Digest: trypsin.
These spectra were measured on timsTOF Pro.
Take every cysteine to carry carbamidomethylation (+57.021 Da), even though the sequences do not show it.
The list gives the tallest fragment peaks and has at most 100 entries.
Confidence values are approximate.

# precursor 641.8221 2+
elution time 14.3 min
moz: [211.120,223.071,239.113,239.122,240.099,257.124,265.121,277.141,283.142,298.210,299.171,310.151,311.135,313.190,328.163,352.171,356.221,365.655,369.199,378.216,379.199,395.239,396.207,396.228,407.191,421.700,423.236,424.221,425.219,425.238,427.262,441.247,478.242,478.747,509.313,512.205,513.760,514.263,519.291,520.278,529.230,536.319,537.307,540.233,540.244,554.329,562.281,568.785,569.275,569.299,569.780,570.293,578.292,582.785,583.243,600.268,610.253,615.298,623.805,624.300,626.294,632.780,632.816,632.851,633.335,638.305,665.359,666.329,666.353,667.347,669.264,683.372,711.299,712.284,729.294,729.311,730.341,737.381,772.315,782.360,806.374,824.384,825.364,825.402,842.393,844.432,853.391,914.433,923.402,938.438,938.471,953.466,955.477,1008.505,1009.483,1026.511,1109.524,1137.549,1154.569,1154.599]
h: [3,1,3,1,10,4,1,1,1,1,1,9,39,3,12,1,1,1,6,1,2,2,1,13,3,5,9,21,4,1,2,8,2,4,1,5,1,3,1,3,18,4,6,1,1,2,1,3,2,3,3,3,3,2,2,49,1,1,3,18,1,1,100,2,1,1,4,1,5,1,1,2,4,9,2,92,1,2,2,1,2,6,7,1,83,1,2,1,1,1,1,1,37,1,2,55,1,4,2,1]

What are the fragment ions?
- b2-H2O+, 239.113
- b2-NH3+, 240.099
- b2+, 257.124
- internal ALL, 298.210
- b3-H2O+, 310.151
- b3-NH3+, 311.135
- b3+, 328.163
- y3-NH3+, 352.171
- y3+, 369.199
- y7++, 421.700
- b4-H2O+, 423.236
- b4-NH3+, 424.221
- b4+, 441.247
- y8++, 478.242
- y4-NH3+, 512.205
- y9++, 513.760
- y4+, 529.230
- b5-H2O+, 536.319
- b5-NH3+, 537.307
- b5+, 554.329
- y10-H2O++, 568.785
- y10-NH3++, 569.275
- y10-NH3++ 13C, 569.780
- y5-NH3+, 583.243
- y5+, 600.268
- parent-H2O++, 632.816
- b6-H2O+, 665.359
- b6+, 683.372
- y6-H2O+, 711.299
- y6-NH3+, 712.284
- y6+, 729.311
- b7-NH3+, 737.381
- y7-H2O+, 824.384
- y7-NH3+, 825.364
- y7+, 842.393
- b8+, 914.433
- y8+, 955.477
- y9-H2O+, 1008.505
- y9-NH3+, 1009.483
- y9+, 1026.511
- y10-NH3+, 1137.549
- y10+, 1154.569

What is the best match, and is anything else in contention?
1. QQALLEACGHR | 99%

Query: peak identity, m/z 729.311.
That's y6+ at m/z 729.311, in other words the last 6 residues (EACGHR), charge 1+.

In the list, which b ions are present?
b2, b3, b4, b5, b6 and b8.

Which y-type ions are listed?
y3, y4, y5, y6, y7, y8, y9 and y10.